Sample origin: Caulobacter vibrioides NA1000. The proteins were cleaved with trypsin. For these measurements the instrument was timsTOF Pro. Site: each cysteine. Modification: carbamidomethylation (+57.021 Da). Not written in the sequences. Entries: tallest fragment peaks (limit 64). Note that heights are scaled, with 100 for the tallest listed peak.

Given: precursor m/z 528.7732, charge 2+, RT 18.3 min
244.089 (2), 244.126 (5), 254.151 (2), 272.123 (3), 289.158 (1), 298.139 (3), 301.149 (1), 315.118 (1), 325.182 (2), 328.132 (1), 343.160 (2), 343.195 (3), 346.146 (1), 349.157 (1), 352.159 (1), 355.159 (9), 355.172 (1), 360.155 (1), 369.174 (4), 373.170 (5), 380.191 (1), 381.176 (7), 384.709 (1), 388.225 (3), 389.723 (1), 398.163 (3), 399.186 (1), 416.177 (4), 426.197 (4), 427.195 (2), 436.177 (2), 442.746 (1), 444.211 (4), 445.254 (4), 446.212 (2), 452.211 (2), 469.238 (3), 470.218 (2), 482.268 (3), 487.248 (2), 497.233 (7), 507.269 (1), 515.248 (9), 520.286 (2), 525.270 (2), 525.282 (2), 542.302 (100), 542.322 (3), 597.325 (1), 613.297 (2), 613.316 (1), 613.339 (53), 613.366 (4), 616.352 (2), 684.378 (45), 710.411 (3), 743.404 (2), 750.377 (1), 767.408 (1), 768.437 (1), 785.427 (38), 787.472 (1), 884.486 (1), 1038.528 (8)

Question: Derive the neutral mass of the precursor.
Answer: A neutral mass of 1055.532 Da follows from (m/z − 1.00728) × 2.

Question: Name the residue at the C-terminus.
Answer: That is arginine (R).

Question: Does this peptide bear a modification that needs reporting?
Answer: None to report.

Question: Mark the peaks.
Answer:
  244.126 a3
  254.151 int. PGV
  272.123 b3
  289.158 y3
  343.195 int. VTAA
  355.159 b4-H2O
  373.170 b4
  384.709 y9-NH3²⁺
  388.225 y4
  426.197 b5-H2O
  442.746 y10²⁺
  444.211 b5
  445.254 y5
  487.248 a6
  497.233 b6-H2O
  515.248 b6
  525.282 y6-NH3
  542.302 y6
  613.339 y7
  684.378 y8
  750.377 b9-H2O
  767.408 y9-H2O
  785.427 y9
  884.486 y10

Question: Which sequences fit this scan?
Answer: GDVTAAPGVGGR 99%

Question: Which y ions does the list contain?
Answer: y3, y4, y5, y6, y7, y8, y9 and y10.